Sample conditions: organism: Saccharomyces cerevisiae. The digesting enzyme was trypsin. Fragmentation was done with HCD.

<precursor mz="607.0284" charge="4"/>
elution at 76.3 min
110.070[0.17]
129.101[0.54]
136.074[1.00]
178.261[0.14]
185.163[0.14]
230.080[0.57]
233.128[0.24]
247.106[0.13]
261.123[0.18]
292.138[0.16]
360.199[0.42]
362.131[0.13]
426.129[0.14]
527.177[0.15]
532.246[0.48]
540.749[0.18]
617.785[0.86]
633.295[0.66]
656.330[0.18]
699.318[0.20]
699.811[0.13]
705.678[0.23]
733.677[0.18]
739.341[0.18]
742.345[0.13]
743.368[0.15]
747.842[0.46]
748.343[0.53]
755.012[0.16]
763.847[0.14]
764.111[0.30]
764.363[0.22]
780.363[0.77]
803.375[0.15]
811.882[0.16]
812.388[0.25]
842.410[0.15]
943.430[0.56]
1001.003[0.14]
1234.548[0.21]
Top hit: YM(+15.99)DTYLKPYPGHYFTGDGAGR, 99%
Modified residues: oxidation on M2
Matched intensity: 71%
Bonds covered: 13 of 20
Observed mass: 2424.084 Da
Order taken from the database: Y1-M2, Y5-L6, P10-G11, G16-D17, G18-R21
Fragment annotation: 136.074 immonium Y | 617.785 y(12)^2+ | 780.363 y(8) | 633.295 y(7) | 943.430 y(9) | 748.343 y(14)^2+ M+1 | 532.246 y(6) | 747.842 y(14)^2+ | 360.199 y(4) | 812.388 y(15)^2+ M+1 | 233.128 PY-28 internal | 705.678 y(19)^3+ | 1234.548 y(12) | 699.318 y(13)^2+ | 540.749 y(10)^2+ | 739.341 y(14)-17^2+ | 261.123 PY internal | 110.070 immonium H | 811.882 y(15)^2+ | 292.138 PGH internal | 527.177 b(4) | 803.375 y(15)-17^2+ | 426.129 b(3) | 247.106 b(2)-64